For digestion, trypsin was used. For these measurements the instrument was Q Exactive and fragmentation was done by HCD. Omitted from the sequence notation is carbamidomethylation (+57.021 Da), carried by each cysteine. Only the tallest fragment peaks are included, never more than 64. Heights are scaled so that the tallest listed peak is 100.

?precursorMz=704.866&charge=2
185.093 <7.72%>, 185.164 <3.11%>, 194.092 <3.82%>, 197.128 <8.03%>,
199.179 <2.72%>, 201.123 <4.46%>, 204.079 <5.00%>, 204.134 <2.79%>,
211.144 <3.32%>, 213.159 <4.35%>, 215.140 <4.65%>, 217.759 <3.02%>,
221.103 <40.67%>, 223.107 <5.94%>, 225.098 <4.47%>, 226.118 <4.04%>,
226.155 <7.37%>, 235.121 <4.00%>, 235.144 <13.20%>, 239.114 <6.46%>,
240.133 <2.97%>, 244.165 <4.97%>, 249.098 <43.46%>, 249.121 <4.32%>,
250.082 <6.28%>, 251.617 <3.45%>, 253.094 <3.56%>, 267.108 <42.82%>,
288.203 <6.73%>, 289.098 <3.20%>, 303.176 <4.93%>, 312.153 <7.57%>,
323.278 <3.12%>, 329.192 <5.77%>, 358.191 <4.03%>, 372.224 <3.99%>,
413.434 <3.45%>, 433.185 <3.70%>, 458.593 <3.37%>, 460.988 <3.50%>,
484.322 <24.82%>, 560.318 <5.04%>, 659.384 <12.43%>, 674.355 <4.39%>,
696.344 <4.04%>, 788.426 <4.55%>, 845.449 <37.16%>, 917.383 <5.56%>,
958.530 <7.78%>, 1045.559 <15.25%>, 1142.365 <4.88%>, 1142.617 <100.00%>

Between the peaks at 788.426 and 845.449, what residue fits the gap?
Between the peaks lies a gap of 57.023, matching glycine (G), for which the residue mass is 57.021.

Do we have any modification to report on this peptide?
No, none.

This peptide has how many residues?
Length: 13 residues.

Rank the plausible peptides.
1. EHPSIGEVLTGNR - high

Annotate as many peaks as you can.
internal-PS (185.093) | internal-VL-CO (185.164) | internal-LT-H2O (197.128) | internal-SI (201.123) | internal-VL (213.159) | internal-LT (215.140) | internal-HP (235.121) | a2 (239.114) | b2-H2O (249.098) | b2 (267.108) | b4-H2O (433.185) | y5 (560.318) | y6 (659.384) | p-NH3²⁺ (696.344) | y7 (788.426) | y8 (845.449) | y9 (958.530) | y10 (1045.559) | y11 (1142.617)

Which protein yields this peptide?
Transmembrane 9 superfamily member (LMXM_33_3660, E9B5F7), residues 84 to 96.

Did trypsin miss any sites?
The peptide contains none.